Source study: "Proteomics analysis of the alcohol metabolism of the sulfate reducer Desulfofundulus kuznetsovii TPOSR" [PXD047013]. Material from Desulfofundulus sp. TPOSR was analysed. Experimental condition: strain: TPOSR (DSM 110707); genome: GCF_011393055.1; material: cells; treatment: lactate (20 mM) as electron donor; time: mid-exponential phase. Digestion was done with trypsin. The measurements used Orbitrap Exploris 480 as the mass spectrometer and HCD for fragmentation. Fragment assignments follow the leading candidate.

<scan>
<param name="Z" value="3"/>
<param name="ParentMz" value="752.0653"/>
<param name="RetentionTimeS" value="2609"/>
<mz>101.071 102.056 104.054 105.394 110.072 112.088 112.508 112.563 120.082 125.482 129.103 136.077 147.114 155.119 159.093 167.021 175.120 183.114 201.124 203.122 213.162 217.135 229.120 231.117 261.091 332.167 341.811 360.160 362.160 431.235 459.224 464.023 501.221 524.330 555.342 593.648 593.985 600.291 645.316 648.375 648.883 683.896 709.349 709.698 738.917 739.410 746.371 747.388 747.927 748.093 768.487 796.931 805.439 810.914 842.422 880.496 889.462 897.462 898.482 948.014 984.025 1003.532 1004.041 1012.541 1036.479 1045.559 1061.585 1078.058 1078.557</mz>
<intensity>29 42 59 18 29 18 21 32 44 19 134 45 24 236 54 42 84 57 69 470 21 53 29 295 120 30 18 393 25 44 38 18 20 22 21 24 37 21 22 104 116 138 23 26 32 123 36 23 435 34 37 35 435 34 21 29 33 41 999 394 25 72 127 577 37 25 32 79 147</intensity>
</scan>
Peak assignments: Q immonium = 101.071 | E immonium = 102.056 | M immonium = 104.054 | R-NH3 immonium = 112.088 | W immonium = 159.093 | y1 = 175.120 | EV-CO internal = 201.124 | a2 = 203.122 | IV internal = 213.162 | EV internal = 229.120 | b2 = 231.117 | ME internal = 261.091 | a3 = 332.167 | b3 = 360.160 | a4 = 431.235 | b4 = 459.224 | y4-NH3 = 524.330 | y9^2+ = 555.342 | y11^2+ = 648.375 | y11^2+ isotope = 648.883 | y12^2+ = 683.896 | y13-H2O^2+ = 738.917 | y13-NH3^2+ = 739.410 | y13^2+ = 747.927 | y6 = 768.487 | y14-NH3^2+ = 796.931 | y14^2+ = 805.439 | y7-NH3 = 880.496 | y15^2+ = 898.482 | y16^2+ = 948.014 | y17-H2O^2+ = 1003.532 | y17-H2O^2+ isotope = 1004.041 | y17^2+ = 1012.541 | y18^2+ = 1078.058 | y18^2+ isotope = 1078.557
Peptide: VMEVWDQAGEIVENLPIRR - 0.99
Mass error: +7.3 ppm; Explained intensity: 81%; Backbone bonds with an ion: 11 of 18; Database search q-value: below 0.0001; Source protein: tRNA-2-methylthio-N(6)-dimethylallyladenosine synthase (miaB, A0A1M6BN26); Position in protein: 130-148; Precursor neutral mass: 2253.174 Da